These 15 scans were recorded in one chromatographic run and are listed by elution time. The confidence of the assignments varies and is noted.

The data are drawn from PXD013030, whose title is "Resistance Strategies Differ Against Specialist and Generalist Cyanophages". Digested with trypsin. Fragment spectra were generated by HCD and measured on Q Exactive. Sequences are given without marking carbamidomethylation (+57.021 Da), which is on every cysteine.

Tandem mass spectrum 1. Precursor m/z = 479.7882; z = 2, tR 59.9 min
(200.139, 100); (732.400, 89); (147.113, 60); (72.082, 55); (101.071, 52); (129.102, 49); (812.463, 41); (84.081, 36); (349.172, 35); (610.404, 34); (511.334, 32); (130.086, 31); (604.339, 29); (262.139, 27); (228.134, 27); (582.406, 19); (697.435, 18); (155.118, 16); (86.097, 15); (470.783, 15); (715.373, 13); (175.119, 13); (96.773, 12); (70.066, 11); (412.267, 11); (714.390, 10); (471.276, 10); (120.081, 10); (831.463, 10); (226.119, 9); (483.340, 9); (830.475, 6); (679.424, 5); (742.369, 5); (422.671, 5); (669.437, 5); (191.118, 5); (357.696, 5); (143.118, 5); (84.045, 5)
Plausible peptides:
- RVGVVVSDK [99%]
Precursor mass error: +1.2 ppm | Cleavages seen: 5 of 8 | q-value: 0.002
Peak assignments:
(200.139, 100) none; (732.400, 89) none; (147.113, 60) y1; (72.082, 55) imm(V); (101.071, 52) none; (129.102, 49) y1-H2O; (812.463, 41) b8; (84.081, 36) imm(K-NH3); (349.172, 35) y3; (610.404, 34) b6; (511.334, 32) b5; (130.086, 31) y1-NH3; (604.339, 29) none; (262.139, 27) y2; (228.134, 27) none; (582.406, 19) a6; (697.435, 18) b7; (155.118, 16) none; (86.097, 15) none; (470.783, 15) prec-H2O++; (715.373, 13) none; (175.119, 13) none; (96.773, 12) none; (70.066, 11) none; (412.267, 11) b4; (714.390, 10) none; (471.276, 10) prec-NH3++; (120.081, 10) none; (831.463, 10) none; (226.119, 9) none; (483.340, 9) a5; (830.475, 6) none; (679.424, 5) b7-H2O; (742.369, 5) none; (422.671, 5) none; (669.437, 5) a7; (191.118, 5) none; (357.696, 5) none; (143.118, 5) none; (84.045, 5) none

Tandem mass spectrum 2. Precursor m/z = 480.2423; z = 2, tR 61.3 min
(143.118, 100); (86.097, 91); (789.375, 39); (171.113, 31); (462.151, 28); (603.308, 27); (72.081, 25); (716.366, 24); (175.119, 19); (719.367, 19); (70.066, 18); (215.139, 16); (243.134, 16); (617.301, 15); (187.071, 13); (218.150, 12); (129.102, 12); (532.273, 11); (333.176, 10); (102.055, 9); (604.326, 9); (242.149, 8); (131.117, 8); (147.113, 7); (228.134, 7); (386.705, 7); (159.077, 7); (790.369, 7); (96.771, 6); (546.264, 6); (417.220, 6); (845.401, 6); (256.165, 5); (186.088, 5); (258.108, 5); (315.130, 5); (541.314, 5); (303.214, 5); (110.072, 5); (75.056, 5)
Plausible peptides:
- GLGEAAQN(deam)AK [95%]
Precursor mass error: -2.0 ppm | Cleavages seen: 7 of 9 | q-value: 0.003
Peak assignments:
(143.118, 100) a2; (86.097, 91) imm(L/I); (789.375, 39) y8; (171.113, 31) b2; (462.151, 28) none; (603.308, 27) y6; (72.081, 25) none; (716.366, 24) none; (175.119, 19) none; (719.367, 19) none; (70.066, 18) none; (215.139, 16) none; (243.134, 16) none; (617.301, 15) none; (187.071, 13) int(GE); (218.150, 12) y2; (129.102, 12) y1-H2O; (532.273, 11) y5; (333.176, 10) y3; (102.055, 9) imm(E); (604.326, 9) none; (242.149, 8) none; (131.117, 8) none; (147.113, 7) y1; (228.134, 7) b3; (386.705, 7) none; (159.077, 7) int(GE-CO); (790.369, 7) none; (96.771, 6) none; (546.264, 6) none; (417.220, 6) none; (845.401, 6) none; (256.165, 5) none; (186.088, 5) none; (258.108, 5) int(GEA); (315.130, 5) int(AQN(deam)); (541.314, 5) none; (303.214, 5) none; (110.072, 5) none; (75.056, 5) none

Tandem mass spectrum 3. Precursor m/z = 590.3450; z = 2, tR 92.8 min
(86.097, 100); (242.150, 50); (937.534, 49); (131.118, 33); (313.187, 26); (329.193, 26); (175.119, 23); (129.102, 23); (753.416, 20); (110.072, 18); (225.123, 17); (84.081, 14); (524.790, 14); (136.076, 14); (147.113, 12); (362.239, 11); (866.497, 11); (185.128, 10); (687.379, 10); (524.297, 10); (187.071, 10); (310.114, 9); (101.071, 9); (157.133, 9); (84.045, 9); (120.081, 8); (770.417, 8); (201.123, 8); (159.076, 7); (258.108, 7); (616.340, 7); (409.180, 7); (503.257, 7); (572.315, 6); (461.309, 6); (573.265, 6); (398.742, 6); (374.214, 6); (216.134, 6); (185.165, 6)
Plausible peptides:
- LQAIYEVSKK as its M+1 isotope [99%]
Cleavages seen: 6 of 9 | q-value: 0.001
Peak assignments:
(86.097, 100) imm(L/I); (242.150, 50) b2; (937.534, 49) y8; (131.118, 33) none; (313.187, 26) b3; (329.193, 26) none; (175.119, 23) none; (129.102, 23) y1-H2O; (753.416, 20) y6; (110.072, 18) none; (225.123, 17) b2-NH3; (84.081, 14) imm(K-NH3); (524.790, 14) y9-NH3++; (136.076, 14) imm(Y); (147.113, 12) y1; (362.239, 11) y3; (866.497, 11) y7; (185.128, 10) int(AI); (687.379, 10) none; (524.297, 10) y9-H2O++; (187.071, 10) none; (310.114, 9) none; (101.071, 9) imm(Q); (157.133, 9) int(AI-CO); (84.045, 9) imm(E-H2O); (120.081, 8) none; (770.417, 8) none; (201.123, 8) none; (159.076, 7) none; (258.108, 7) none; (616.340, 7) none; (409.180, 7) none; (503.257, 7) none; (572.315, 6) none; (461.309, 6) y4; (573.265, 6) none; (398.742, 6) none; (374.214, 6) none; (216.134, 6) int(SK); (185.165, 6) none

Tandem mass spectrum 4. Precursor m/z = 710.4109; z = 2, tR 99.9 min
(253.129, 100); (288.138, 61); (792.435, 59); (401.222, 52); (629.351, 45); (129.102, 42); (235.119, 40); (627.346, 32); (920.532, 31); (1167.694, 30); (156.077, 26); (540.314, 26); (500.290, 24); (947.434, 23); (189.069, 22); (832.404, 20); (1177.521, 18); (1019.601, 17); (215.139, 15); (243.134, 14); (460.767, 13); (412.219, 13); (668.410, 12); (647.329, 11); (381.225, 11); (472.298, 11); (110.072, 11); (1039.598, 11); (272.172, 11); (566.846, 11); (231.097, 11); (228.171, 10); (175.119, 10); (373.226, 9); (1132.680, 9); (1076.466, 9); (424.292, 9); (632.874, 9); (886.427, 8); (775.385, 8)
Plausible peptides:
- GMVLVKPNSIKPH [99%]
Precursor mass error: +0.3 ppm | Cleavages seen: 8 of 12 | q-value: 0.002
Peak assignments:
(253.129, 100) y2; (288.138, 61) b3; (792.435, 59) y7; (401.222, 52) b4; (629.351, 45) none; (129.102, 42) none; (235.119, 40) y2-H2O; (627.346, 32) none; (920.532, 31) y8; (1167.694, 30) b11; (156.077, 26) y1; (540.314, 26) int(PNSIK); (500.290, 24) b5; (947.434, 23) none; (189.069, 22) b2; (832.404, 20) none; (1177.521, 18) none; (1019.601, 17) y9; (215.139, 15) none; (243.134, 14) none; (460.767, 13) y8++; (412.219, 13) int(PNSI); (668.410, 12) none; (647.329, 11) none; (381.225, 11) y3; (472.298, 11) a5; (110.072, 11) imm(H); (1039.598, 11) b10; (272.172, 11) none; (566.846, 11) y10++; (231.097, 11) none; (228.171, 10) int(VK); (175.119, 10) none; (373.226, 9) a4; (1132.680, 9) y10; (1076.466, 9) none; (424.292, 9) none; (632.874, 9) b12++; (886.427, 8) none; (775.385, 8) none

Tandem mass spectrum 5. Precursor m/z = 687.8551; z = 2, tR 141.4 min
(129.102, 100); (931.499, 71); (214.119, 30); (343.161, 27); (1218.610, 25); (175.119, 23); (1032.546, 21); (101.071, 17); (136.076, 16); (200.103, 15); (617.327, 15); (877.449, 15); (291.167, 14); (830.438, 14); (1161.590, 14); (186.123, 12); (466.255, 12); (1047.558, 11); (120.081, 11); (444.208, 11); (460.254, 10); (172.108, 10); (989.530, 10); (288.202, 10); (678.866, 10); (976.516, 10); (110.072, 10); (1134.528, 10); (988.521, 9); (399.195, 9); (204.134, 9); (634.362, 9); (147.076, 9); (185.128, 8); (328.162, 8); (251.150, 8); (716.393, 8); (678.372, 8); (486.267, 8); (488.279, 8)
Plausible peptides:
- EVGGTPFNITSPR [40%]
Peak assignments:
(129.102, 100) none; (931.499, 71) y8; (214.119, 30) int(VGG); (343.161, 27) b4; (1218.610, 25) none; (175.119, 23) y1; (1032.546, 21) y9; (101.071, 17) none; (136.076, 16) none; (200.103, 15) none; (617.327, 15) none; (877.449, 15) none; (291.167, 14) none; (830.438, 14) none; (1161.590, 14) none; (186.123, 12) none; (466.255, 12) y8++; (1047.558, 11) none; (120.081, 11) imm(F); (444.208, 11) b5; (460.254, 10) y4; (172.108, 10) none; (989.530, 10) none; (288.202, 10) none; (678.866, 10) none; (976.516, 10) none; (110.072, 10) none; (1134.528, 10) none; (988.521, 9) none; (399.195, 9) none; (204.134, 9) none; (634.362, 9) none; (147.076, 9) none; (185.128, 8) none; (328.162, 8) none; (251.150, 8) none; (716.393, 8) none; (678.372, 8) none; (486.267, 8) none; (488.279, 8) none

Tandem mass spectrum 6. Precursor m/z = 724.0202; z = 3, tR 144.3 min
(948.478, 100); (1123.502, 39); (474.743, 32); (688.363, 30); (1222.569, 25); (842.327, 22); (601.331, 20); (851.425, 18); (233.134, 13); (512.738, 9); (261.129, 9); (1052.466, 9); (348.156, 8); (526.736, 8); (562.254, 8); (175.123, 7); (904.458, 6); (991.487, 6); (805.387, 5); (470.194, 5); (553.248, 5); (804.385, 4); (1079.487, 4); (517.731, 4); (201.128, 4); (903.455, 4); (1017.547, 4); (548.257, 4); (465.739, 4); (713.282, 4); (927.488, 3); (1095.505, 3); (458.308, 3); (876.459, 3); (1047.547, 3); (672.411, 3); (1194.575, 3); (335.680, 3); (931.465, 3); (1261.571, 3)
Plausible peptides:
- KAASFGMAGEEVDGM(ox)DVLAVR as its M+1 isotope [85%]
Cleavages seen: 6 of 20 | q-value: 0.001
Peak assignments:
(948.478, 100) none; (1123.502, 39) none; (474.743, 32) none; (688.363, 30) none; (1222.569, 25) none; (842.327, 22) none; (601.331, 20) none; (851.425, 18) none; (233.134, 13) none; (512.738, 9) none; (261.129, 9) none; (1052.466, 9) none; (348.156, 8) none; (526.736, 8) none; (562.254, 8) none; (175.123, 7) none; (904.458, 6) none; (991.487, 6) y9; (805.387, 5) none; (470.194, 5) none; (553.248, 5) none; (804.385, 4) y15++; (1079.487, 4) b11; (517.731, 4) none; (201.128, 4) none; (903.455, 4) none; (1017.547, 4) none; (548.257, 4) none; (465.739, 4) none; (713.282, 4) none; (927.488, 3) y9-CH4SO; (1095.505, 3) none; (458.308, 3) y4; (876.459, 3) y8; (1047.547, 3) none; (672.411, 3) y6; (1194.575, 3) none; (335.680, 3) none; (931.465, 3) none; (1261.571, 3) none

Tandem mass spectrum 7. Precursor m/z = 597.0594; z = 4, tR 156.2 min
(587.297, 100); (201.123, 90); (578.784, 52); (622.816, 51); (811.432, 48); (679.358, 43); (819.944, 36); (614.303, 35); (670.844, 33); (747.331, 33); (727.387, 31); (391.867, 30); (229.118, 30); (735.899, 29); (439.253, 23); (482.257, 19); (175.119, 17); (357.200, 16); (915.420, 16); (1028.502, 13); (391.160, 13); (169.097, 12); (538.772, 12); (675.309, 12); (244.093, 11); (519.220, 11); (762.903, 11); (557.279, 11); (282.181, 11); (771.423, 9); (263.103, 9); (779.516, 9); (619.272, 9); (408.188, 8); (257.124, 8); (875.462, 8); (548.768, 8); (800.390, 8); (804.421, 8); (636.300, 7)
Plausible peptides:
- SFFGRLPPE(me)LAQLPAVDWGDR [20%]
- SFFGR(me)LPPELAQLPAVDWGDR [15%]
Peak assignments for the first candidate:
(587.297, 100) none; (201.123, 90) none; (578.784, 52) y10++; (622.816, 51) none; (811.432, 48) b15-NH3++; (679.358, 43) b12++; (819.944, 36) b15++; (614.303, 35) y11++; (670.844, 33) y12++; (747.331, 33) y6; (727.387, 31) b13-NH3++; (391.867, 30) none; (229.118, 30) none; (735.899, 29) b13++; (439.253, 23) none; (482.257, 19) none; (175.119, 17) y1; (357.200, 16) none; (915.420, 16) y8; (1028.502, 13) y9; (391.160, 13) none; (169.097, 12) none; (538.772, 12) none; (675.309, 12) none; (244.093, 11) none; (519.220, 11) none; (762.903, 11) none; (557.279, 11) none; (282.181, 11) none; (771.423, 9) none; (263.103, 9) none; (779.516, 9) none; (619.272, 9) none; (408.188, 8) none; (257.124, 8) none; (875.462, 8) none; (548.768, 8) none; (800.390, 8) none; (804.421, 8) none; (636.300, 7) none

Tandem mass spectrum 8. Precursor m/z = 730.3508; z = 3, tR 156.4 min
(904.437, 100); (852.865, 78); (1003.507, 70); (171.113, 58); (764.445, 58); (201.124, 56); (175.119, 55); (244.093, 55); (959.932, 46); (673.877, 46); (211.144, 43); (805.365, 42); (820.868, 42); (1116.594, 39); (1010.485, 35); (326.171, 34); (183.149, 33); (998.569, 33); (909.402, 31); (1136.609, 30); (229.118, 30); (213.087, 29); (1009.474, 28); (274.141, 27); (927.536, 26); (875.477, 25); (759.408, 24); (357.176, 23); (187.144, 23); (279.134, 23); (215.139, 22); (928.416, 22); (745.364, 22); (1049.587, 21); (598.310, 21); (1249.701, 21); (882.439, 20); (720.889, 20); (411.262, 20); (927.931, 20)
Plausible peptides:
- AVVTLSEMM(ox)EAGAHFGHQTR as its M+1 isotope [50%]
- AVVTLSEM(ox)MEAGAHFGHQTR as its M+1 isotope [40%]
Peak assignments for the first candidate:
(904.437, 100) none; (852.865, 78) y15++; (1003.507, 70) none; (171.113, 58) b2; (764.445, 58) none; (201.124, 56) none; (175.119, 55) y1; (244.093, 55) none; (959.932, 46) y17++; (673.877, 46) none; (211.144, 43) none; (805.365, 42) none; (820.868, 42) y15-CH4SO++; (1116.594, 39) none; (1010.485, 35) y9; (326.171, 34) none; (183.149, 33) none; (998.569, 33) none; (909.402, 31) y16++; (1136.609, 30) none; (229.118, 30) none; (213.087, 29) none; (1009.474, 28) y18++; (274.141, 27) none; (927.536, 26) none; (875.477, 25) none; (759.408, 24) none; (357.176, 23) none; (187.144, 23) none; (279.134, 23) none; (215.139, 22) none; (928.416, 22) none; (745.364, 22) y6; (1049.587, 21) none; (598.310, 21) y5; (1249.701, 21) none; (882.439, 20) y7; (720.889, 20) none; (411.262, 20) none; (927.931, 20) y17-CH4SO++

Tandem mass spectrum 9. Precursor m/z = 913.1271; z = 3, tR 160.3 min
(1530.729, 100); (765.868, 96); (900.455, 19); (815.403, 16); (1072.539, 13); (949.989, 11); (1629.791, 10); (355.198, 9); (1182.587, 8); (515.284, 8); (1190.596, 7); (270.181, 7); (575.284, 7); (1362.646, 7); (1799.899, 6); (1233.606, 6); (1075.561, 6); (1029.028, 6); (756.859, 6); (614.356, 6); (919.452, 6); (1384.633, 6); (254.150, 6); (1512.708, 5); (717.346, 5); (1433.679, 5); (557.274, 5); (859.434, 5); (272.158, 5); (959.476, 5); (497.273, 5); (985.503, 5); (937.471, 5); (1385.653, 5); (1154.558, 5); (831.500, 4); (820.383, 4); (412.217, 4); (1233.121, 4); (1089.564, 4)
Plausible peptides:
- GLTTGYESAVAIPSAGDAEDLTKENVK as its M+1 isotope [60%]
Peak assignments:
(1530.729, 100) none; (765.868, 96) none; (900.455, 19) none; (815.403, 16) none; (1072.539, 13) y21++; (949.989, 11) none; (1629.791, 10) none; (355.198, 9) b4-H2O; (1182.587, 8) y23++; (515.284, 8) none; (1190.596, 7) none; (270.181, 7) none; (575.284, 7) b6-H2O; (1362.646, 7) none; (1799.899, 6) none; (1233.606, 6) none; (1075.561, 6) y9; (1029.028, 6) none; (756.859, 6) none; (614.356, 6) none; (919.452, 6) none; (1384.633, 6) none; (254.150, 6) b3-H2O; (1512.708, 5) none; (717.346, 5) none; (1433.679, 5) none; (557.274, 5) none; (859.434, 5) none; (272.158, 5) b3; (959.476, 5) none; (497.273, 5) none; (985.503, 5) none; (937.471, 5) none; (1385.653, 5) none; (1154.558, 5) none; (831.500, 4) y7; (820.383, 4) none; (412.217, 4) b5-H2O; (1233.121, 4) y24++; (1089.564, 4) none

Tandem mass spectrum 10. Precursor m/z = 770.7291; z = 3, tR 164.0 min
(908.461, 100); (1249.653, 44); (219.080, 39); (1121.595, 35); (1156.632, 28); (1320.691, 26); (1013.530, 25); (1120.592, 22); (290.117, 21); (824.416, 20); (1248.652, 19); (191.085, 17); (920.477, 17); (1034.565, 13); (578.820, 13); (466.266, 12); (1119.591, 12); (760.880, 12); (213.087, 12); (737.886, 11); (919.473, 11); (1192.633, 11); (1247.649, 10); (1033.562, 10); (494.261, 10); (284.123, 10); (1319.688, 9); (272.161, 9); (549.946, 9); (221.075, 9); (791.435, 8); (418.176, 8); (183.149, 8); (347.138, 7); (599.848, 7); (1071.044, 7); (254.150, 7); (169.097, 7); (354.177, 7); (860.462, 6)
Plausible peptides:
- APDPLPAPEGFAGQLRPYQER as its M+1 isotope [90%]
Cleavages seen: 4 of 20 | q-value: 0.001
Peak assignments:
(908.461, 100) y16++; (1249.653, 44) none; (219.080, 39) none; (1121.595, 35) none; (1156.632, 28) none; (1320.691, 26) none; (1013.530, 25) y18++; (1120.592, 22) none; (290.117, 21) none; (824.416, 20) y14++; (1248.652, 19) none; (191.085, 17) none; (920.477, 17) none; (1034.565, 13) none; (578.820, 13) none; (466.266, 12) a5; (1119.591, 12) none; (760.880, 12) none; (213.087, 12) none; (737.886, 11) none; (919.473, 11) none; (1192.633, 11) none; (1247.649, 10) none; (1033.562, 10) none; (494.261, 10) b5; (284.123, 10) b3; (1319.688, 9) none; (272.161, 9) none; (549.946, 9) none; (221.075, 9) none; (791.435, 8) none; (418.176, 8) none; (183.149, 8) none; (347.138, 7) none; (599.848, 7) none; (1071.044, 7) y19++; (254.150, 7) none; (169.097, 7) b2; (354.177, 7) none; (860.462, 6) none

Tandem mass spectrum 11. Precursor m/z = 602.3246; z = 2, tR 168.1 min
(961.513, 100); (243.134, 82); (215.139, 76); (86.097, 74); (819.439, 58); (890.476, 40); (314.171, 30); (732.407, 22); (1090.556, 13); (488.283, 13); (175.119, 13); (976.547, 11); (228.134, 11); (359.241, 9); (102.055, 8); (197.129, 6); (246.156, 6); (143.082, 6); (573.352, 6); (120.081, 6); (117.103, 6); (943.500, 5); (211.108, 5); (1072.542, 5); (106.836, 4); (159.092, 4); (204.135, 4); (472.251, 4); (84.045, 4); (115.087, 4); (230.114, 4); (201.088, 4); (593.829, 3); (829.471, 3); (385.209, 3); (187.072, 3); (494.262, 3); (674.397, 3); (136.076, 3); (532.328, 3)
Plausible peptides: none found

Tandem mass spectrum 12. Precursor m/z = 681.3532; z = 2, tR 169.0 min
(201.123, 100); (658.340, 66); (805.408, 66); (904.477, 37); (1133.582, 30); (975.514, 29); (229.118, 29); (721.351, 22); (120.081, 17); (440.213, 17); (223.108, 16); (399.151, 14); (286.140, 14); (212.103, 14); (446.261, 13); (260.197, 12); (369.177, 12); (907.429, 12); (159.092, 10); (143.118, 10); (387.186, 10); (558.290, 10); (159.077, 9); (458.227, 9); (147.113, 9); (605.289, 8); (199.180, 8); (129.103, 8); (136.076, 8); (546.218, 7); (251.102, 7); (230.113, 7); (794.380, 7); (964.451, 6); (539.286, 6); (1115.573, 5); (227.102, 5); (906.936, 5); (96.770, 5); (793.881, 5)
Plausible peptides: no reliable match

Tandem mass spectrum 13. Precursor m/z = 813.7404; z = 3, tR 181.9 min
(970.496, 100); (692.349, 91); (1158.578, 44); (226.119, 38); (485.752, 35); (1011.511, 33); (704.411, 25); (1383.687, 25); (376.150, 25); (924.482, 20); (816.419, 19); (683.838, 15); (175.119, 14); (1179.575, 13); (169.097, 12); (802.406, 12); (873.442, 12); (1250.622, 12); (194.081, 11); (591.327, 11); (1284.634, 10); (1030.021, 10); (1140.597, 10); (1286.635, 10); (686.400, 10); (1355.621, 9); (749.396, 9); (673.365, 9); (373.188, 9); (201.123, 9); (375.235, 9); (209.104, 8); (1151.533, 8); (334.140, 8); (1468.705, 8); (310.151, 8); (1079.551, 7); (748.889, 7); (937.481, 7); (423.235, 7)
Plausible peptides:
- QVLHPM(ox)GWDAFGLPAENAAIER as its M+1 isotope [50%]
- QVLHPMGW(ox)DAFGLPAENAAIER as its M+1 isotope [15%]
- QVLH(ox)PMGWDAFGLPAENAAIER as its M+1 isotope [10%]
- QVLHP(ox)MGWDAFGLPAENAAIER as its M+1 isotope [10%]
Peak assignments for the first candidate:
(970.496, 100) y9; (692.349, 91) none; (1158.578, 44) none; (226.119, 38) none; (485.752, 35) y9++; (1011.511, 33) none; (704.411, 25) none; (1383.687, 25) none; (376.150, 25) none; (924.482, 20) none; (816.419, 19) none; (683.838, 15) none; (175.119, 14) y1; (1179.575, 13) none; (169.097, 12) none; (802.406, 12) y7; (873.442, 12) y8; (1250.622, 12) none; (194.081, 11) none; (591.327, 11) none; (1284.634, 10) none; (1030.021, 10) none; (1140.597, 10) y11; (1286.635, 10) none; (686.400, 10) none; (1355.621, 9) b12; (749.396, 9) none; (673.365, 9) y6; (373.188, 9) none; (201.123, 9) none; (375.235, 9) none; (209.104, 8) none; (1151.533, 8) b10; (334.140, 8) int(DAF); (1468.705, 8) b13; (310.151, 8) none; (1079.551, 7) none; (748.889, 7) none; (937.481, 7) none; (423.235, 7) none

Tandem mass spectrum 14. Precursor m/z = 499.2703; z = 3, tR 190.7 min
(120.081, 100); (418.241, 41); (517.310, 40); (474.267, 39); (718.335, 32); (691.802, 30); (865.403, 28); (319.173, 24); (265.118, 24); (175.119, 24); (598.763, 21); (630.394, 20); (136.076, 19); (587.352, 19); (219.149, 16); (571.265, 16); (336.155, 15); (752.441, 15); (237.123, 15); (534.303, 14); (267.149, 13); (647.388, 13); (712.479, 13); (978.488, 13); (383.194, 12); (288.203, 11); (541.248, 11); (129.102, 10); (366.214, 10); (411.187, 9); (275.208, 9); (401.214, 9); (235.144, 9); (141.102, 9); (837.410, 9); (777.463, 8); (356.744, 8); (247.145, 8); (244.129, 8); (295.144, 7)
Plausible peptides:
- RMPDAFFLVVGSR as its M+1 isotope [99%]
Cleavages seen: 7 of 12 | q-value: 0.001
Peak assignments:
(120.081, 100) imm(F); (418.241, 41) y4; (517.310, 40) y5; (474.267, 39) none; (718.335, 32) b6; (691.802, 30) none; (865.403, 28) b7; (319.173, 24) y3; (265.118, 24) none; (175.119, 24) y1; (598.763, 21) none; (630.394, 20) y6; (136.076, 19) none; (587.352, 19) none; (219.149, 16) none; (571.265, 16) b5; (336.155, 15) none; (752.441, 15) none; (237.123, 15) none; (534.303, 14) none; (267.149, 13) int(FF-CO); (647.388, 13) none; (712.479, 13) none; (978.488, 13) b8; (383.194, 12) none; (288.203, 11) none; (541.248, 11) none; (129.102, 10) none; (366.214, 10) none; (411.187, 9) none; (275.208, 9) none; (401.214, 9) y4-NH3; (235.144, 9) none; (141.102, 9) none; (837.410, 9) a7; (777.463, 8) y7; (356.744, 8) none; (247.145, 8) none; (244.129, 8) int(VGS); (295.144, 7) int(FF)

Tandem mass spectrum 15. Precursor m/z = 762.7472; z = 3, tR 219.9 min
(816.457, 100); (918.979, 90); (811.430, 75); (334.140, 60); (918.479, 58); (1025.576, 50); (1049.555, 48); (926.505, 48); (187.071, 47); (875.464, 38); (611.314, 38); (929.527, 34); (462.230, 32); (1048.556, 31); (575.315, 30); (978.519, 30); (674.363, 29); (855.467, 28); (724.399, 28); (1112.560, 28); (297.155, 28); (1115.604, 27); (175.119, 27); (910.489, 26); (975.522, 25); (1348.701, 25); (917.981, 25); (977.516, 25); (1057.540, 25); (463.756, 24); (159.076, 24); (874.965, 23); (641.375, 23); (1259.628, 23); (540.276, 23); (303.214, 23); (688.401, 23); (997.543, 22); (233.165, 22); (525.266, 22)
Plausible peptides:
- RLSNVAVDAVFDSVSIATTYR as its M+2 isotope [90%]
Cleavages seen: 10 of 20 | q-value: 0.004
Peak assignments:
(816.457, 100) none; (918.979, 90) none; (811.430, 75) y7; (334.140, 60) none; (918.479, 58) none; (1025.576, 50) b10; (1049.555, 48) none; (926.505, 48) b9; (187.071, 47) none; (875.464, 38) none; (611.314, 38) y5; (929.527, 34) none; (462.230, 32) none; (1048.556, 31) none; (575.315, 30) none; (978.519, 30) none; (674.363, 29) none; (855.467, 28) b8; (724.399, 28) y6; (1112.560, 28) y10; (297.155, 28) y5-H2O++; (1115.604, 27) none; (175.119, 27) y1; (910.489, 26) none; (975.522, 25) none; (1348.701, 25) none; (917.981, 25) none; (977.516, 25) none; (1057.540, 25) none; (463.756, 24) b9++; (159.076, 24) none; (874.965, 23) none; (641.375, 23) b6; (1259.628, 23) y11; (540.276, 23) y4; (303.214, 23) none; (688.401, 23) none; (997.543, 22) none; (233.165, 22) none; (525.266, 22) none